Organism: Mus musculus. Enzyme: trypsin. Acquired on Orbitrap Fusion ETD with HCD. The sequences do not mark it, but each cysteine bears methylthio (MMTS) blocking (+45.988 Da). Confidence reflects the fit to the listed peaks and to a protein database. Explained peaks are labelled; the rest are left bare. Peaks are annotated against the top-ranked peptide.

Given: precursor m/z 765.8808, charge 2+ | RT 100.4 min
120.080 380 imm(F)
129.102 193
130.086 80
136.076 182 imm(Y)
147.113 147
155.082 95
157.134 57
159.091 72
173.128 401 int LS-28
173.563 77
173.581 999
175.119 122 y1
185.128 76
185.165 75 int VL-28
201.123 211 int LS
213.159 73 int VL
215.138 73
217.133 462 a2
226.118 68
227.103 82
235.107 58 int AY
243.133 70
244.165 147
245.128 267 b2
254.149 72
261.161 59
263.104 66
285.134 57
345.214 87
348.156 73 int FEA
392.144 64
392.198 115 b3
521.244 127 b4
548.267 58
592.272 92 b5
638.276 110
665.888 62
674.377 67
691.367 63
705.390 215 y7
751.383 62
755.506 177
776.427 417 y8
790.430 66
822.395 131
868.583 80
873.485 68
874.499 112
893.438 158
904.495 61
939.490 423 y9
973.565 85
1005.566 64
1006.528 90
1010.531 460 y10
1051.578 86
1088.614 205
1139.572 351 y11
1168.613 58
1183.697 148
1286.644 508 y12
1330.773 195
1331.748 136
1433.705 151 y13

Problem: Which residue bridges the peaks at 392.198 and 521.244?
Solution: Spacing 129.046 -> glutamate (E), residue mass 129.043.

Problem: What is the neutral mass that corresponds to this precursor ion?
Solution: That works out to 1529.747 Da: (m/z − 1.00728) × 2.

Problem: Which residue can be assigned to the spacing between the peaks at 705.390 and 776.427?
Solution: The observed gap, 71.037, agrees with the residue mass of alanine (A), 71.037.

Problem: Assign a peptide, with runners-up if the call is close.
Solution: PFFEAYASVLSGSR - 99%